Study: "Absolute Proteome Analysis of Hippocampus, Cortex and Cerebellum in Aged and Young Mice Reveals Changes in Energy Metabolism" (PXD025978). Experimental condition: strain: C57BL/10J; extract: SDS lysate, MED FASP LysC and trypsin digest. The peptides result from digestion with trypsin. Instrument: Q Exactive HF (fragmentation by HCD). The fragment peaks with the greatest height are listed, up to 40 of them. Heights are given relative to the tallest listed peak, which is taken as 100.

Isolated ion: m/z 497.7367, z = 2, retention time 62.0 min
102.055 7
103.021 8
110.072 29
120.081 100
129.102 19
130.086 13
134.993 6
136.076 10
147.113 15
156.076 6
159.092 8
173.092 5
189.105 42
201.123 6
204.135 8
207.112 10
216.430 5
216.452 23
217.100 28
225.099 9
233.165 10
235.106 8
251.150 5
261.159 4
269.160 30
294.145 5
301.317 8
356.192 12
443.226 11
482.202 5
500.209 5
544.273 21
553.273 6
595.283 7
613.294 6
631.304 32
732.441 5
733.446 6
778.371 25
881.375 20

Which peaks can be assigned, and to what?
269.160 -> y2, 356.192 -> y3, 443.226 -> y4, 544.273 -> y5, 631.304 -> y6, 778.371 -> y7, 881.375 -> y8, 217.100 -> b2, 251.150 -> y2-H2O, 613.294 -> y6-H2O, 189.105 -> a2, 207.112 -> internal FS-CO, 225.099 -> internal SH, 235.106 -> internal FS, 110.072 -> imm H, 120.081 -> imm F

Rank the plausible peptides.
LCFSTSSHL
Certainty: very strong, 99%